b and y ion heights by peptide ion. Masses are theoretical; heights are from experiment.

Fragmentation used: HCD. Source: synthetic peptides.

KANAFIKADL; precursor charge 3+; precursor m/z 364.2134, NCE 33
385.219, 100 (b(4)) / 446.261, 99 (y(4)) / 132.102, 71 (y(1)) / 559.345, 62 (y(5))
314.182, 36 (b(3)) / 200.139, 28 (b(2)) / 532.288, 24 (b(5)) / 645.372, 23 (b(6))
247.129, 14 (y(2)) / 480.269, 6 (b(9)^2+) / 280.176, 5 (y(5)^2+)

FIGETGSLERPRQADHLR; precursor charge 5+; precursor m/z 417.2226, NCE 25
545.961, 100 (y(14)^3+) / 607.982, 28 (y(16)^3+) / 512.278, 25 (y(13)^3+) / 540.289, 6 (y(4))
588.975, 6 (y(15)^3+) / 493.271, 4 (y(12)^3+) / 261.160, 4 (b(2)) / 425.262, 4 (y(3))
175.119, 2 (y(1)) / 383.551, 1 (y(9)^3+) / 213.135, 1 (y(3)^2+) / 496.773, 1 (y(8)^2+)
426.566, 1 (y(10)^3+) / 288.203, 1 (y(2))

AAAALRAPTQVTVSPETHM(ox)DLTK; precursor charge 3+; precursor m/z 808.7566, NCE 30
1087.509, 100 (y(9)) / 1174.541, 76 (y(10)) / 544.258, 69 (y(9)^2+) / 587.774, 59 (y(10)^2+)
951.537, 55 (b(10)) / 576.330, 47 (b(12)^2+) / 476.271, 42 (y(4)) / 476.272, 42 (b(10)^2+)
1273.609, 37 (y(11)) / 525.806, 36 (b(11)^2+) / 1050.605, 36 (b(11)) / 1250.722, 31 (b(13))
1337.754, 27 (b(14)) / 143.081, 25 (b(2)) / 1374.657, 24 (y(12)) / 823.478, 21 (b(9))
625.378, 20 (b(7)) / 147.113, 19 (y(1)) / 861.413, 19 (y(7)) / 1151.653, 18 (b(12))
285.156, 17 (b(4)) / 554.341, 16 (b(6)) / 214.119, 16 (b(3)) / 687.832, 14 (y(12)^2+)
760.366, 13 (y(6)) / 669.380, 11 (b(14)^2+) / 737.366, 10 (y(13)^2+) / 398.240, 10 (b(5))
361.245, 10 (y(3)) / 248.160, 9 (y(2)) / 1139.578, 9 (b(22)^2+) / 1032.513, 8 (b(20)^2+)
637.308, 8 (y(11)^2+)

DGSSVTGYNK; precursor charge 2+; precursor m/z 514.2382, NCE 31
582.288, 100 (y(5)) / 681.357, 36 (y(6)) / 768.389, 35 (y(7)) / 481.241, 34 (y(4))
173.056, 28 (b(2)) / 261.156, 24 (y(2)) / 855.421, 16 (y(8)) / 260.088, 13 (b(3))
424.219, 9 (y(3)) / 912.442, 8 (y(9)) / 147.113, 8 (y(1)) / 347.120, 5 (b(4))
446.188, 3 (b(5)) / 547.236, 2 (b(6)) / 341.182, 1 (y(6)^2+) / 384.698, 1 (y(7)^2+)
767.321, 1 (b(8)) / 604.257, 1 (b(7)) / 291.648, 1 (y(5)^2+)

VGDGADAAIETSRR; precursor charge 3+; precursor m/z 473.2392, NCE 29
659.821, 100 (y(13)^2+) / 631.310, 36 (y(12)^2+) / 573.797, 31 (y(11)^2+) / 452.254, 13 (y(8)^2+)
509.767, 7 (y(9)^2+) / 157.097, 6 (b(2)) / 545.286, 4 (y(10)^2+) / 272.124, 2 (b(3))
175.119, 2 (y(1)) / 416.735, 1 (y(7)^2+) / 622.299, 1 (b(13)^2+) / 519.300, 1 (y(4))
648.342, 1 (y(5)) / 381.217, 1 (y(6)^2+) / 329.146, 1 (b(4)) / 761.426, 1 (y(6))
260.154, 1 (y(4)^2+) / 832.464, 1 (y(7)) / 418.252, 1 (y(3)) / 1087.490, 1 (b(12))
1018.528, 1 (y(9)) / 400.183, 1 (b(5)) / 903.501, 1 (y(8)) / 324.675, 1 (y(5)^2+)
331.220, 1 (y(2))